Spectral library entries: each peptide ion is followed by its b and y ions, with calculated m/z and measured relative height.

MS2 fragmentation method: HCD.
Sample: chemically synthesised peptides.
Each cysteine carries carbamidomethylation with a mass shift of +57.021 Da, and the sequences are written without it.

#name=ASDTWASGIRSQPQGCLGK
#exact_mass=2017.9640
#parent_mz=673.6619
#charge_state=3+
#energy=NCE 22
M/Z;relative abundance;assignment
159.076;5;b2+
274.103;3;b3+
375.151;12;b4+
380.195;4;y7++
523.257;2;b10++
561.230;9;b5+
565.790;7;y10++
622.332;4;y11++
630.802;4;b12++
632.267;6;b6+
650.843;22;y12++
694.359;53;y13++
729.878;100;y14++
759.382;10;y7+
822.917;54;y15++
873.441;19;y16++
930.955;33;y17++
974.472;6;y9+
END

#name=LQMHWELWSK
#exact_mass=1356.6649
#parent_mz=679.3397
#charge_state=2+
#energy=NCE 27
M/Z;relative abundance;assignment
147.113;40;y1+
234.145;59;y2+
242.150;80;b2+
420.224;31;y3+
493.248;32;y7++
510.249;14;b4+
533.308;10;y4+
558.768;77;y8++
622.798;39;y9++
662.351;17;y5+
696.329;12;b5+
825.371;11;b6+
848.430;62;y6+
938.455;46;b7+
985.489;64;y7+
1116.530;100;y8+
1124.535;31;b8+
1211.567;18;b9+
END

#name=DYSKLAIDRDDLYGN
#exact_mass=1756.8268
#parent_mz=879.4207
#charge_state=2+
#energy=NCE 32
M/Z;relative abundance;assignment
133.061;15;y1+
190.082;15;y2+
279.098;32;b2+
353.146;14;y3+
366.130;20;b3+
466.230;2;y4+
494.225;11;b4+
589.296;39;b10++
607.309;36;b5+
646.810;41;b11++
678.346;17;b6+
696.859;11;y12++
703.352;16;b12++
740.376;10;y13++
784.883;11;b13++
791.430;5;b7+
813.394;7;b14++
821.907;5;y14++
852.385;19;y7+
906.457;2;b8+
967.412;26;y8+
1062.558;4;b9+
1080.496;37;y9+
1151.533;100;y10+
1177.585;6;b10+
1264.617;65;y11+
1292.612;20;b11+
1392.712;9;y12+
1405.696;11;b12+
1479.744;6;y13+
1568.759;5;b13+
1625.781;2;b14+
END

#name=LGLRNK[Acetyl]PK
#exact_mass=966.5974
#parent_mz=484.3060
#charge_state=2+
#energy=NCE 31
M/Z;relative abundance;assignment
147.113;22;y1+
171.113;9;b2+
244.166;79;y2+
362.727;17;b6++
399.253;9;y6++
411.253;3;b7++
414.271;7;y3+
427.764;38;y7++
440.298;7;b4+
528.314;9;y4+
554.341;20;b5+
684.415;2;y5+
724.446;100;b6+
797.499;9;y6+
854.521;20;y7+
END